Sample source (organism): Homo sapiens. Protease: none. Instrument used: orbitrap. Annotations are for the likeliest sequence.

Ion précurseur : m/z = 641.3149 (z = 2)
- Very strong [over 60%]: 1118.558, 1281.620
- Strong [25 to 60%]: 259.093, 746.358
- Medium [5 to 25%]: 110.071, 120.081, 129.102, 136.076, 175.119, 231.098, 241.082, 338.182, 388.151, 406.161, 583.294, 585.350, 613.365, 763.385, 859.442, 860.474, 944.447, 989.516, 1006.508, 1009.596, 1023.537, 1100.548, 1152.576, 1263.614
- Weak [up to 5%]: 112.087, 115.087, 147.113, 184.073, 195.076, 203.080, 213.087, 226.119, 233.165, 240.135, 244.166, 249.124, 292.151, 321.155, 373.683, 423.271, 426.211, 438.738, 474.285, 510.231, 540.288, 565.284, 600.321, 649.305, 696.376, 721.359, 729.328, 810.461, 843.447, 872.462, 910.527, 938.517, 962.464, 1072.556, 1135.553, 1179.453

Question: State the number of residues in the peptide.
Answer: It has 10 residues.

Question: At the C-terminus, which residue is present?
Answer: It is tyrosine (Y).

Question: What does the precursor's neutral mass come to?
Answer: First m/z − 1.00728, then × 2: 1280.615 Da.

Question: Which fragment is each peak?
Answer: 1281.620 is p, 746.358 is y6-17, 259.093 is b2, 120.081 is imm F, 1100.548 is b9, 944.447 is b8, 1023.537 is y8, 231.098 is a2, 338.182 is y2, 859.442 is y7-17, 1006.508 is y8-17, 1152.576 is y9, 406.161 is b3, 241.082 is b2-18, 136.076 is imm Y, 763.385 is y6, 388.151 is b3-18, 510.231 is y4, 373.683 is y6-17(2+), 1135.553 is y9-17, 1072.556 is a9, 426.211 is PRGD internal, 649.305 is y5-17, 112.087 is imm R-17, 321.155 is y2-17, 438.738 is y7(2+)

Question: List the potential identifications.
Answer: EEFLPRGDRY (0.99)

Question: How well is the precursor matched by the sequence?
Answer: The expected m/z is 641.3148, making the error +0.2 ppm.

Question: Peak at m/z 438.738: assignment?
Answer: The m/z 438.738 peak is y7(2+), meaning the last 7 residues (LPRGDRY), charge 2+.